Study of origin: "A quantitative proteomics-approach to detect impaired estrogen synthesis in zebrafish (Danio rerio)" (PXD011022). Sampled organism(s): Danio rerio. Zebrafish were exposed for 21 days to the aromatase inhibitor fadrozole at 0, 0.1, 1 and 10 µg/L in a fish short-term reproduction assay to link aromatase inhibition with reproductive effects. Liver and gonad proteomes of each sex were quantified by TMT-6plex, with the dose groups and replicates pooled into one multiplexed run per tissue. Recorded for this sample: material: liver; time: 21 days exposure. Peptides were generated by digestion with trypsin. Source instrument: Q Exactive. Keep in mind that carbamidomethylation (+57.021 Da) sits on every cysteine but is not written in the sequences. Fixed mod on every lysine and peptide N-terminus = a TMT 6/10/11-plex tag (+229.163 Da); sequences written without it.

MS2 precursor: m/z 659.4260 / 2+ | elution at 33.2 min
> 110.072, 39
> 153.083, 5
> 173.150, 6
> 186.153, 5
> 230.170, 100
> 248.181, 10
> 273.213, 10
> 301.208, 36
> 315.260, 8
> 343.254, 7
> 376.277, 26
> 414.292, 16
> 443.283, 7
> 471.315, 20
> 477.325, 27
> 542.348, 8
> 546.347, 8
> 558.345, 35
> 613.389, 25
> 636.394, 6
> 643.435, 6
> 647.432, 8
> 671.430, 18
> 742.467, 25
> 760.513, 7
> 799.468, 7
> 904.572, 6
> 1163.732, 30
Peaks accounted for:
ion	m/z
y1 +K	376.28
y2 +T	477.33
y4 +AV	647.43
y5 +I	760.51
y7 +GS	904.57
b1 +A	301.21
b2 +L	414.29
b3 +G	471.32
b4 +S	558.35
b5 +I	671.43
b6 +A	742.47
a1	273.21
a5	643.44
tag ion	230.17
Possible sequences:
1. ALGSIAVTK, confident
Modifications: only the fixed ones
Formula: C54[13C]8H110N12[15N]2O16
Precursor mass error: -4.5 ppm
Cleavage: one end was not made by the enzyme